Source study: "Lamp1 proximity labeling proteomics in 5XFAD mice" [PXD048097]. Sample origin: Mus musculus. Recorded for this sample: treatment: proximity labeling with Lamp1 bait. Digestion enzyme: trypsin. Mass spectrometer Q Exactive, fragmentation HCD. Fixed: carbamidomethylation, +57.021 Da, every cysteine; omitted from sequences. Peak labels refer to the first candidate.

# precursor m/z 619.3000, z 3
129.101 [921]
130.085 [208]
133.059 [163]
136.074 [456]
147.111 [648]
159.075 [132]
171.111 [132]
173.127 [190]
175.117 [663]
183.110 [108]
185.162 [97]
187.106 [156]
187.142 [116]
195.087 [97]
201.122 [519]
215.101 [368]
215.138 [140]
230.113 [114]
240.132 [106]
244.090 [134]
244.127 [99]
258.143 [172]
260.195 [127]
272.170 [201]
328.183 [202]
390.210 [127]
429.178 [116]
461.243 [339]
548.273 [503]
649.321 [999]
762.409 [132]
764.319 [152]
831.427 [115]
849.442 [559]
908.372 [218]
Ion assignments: {"175.12": "y1 +R", "390.21": "y3 +SQ", "461.24": "y4 +A", "548.27": "y5 +S", "649.32": "y6 +T", "762.41": "y7 +L", "849.44": "y8 +S", "764.32": "b7", "908.37": "b9 +SG", "831.43": "y8-H2O", "244.13": "int SGV"}
Possible peptides: {"KSQM(ox)SADSGVSLTSASQR": 0.99}
Mods: oxidation on M4
Monoisotopic mass: 1854.8742 Da
Share of listed intensity explained: 41%
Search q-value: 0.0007
Observed mass: 1854.878 Da
Order not fixed by the main ion series: K1-D7, S8-G9, S16-Q17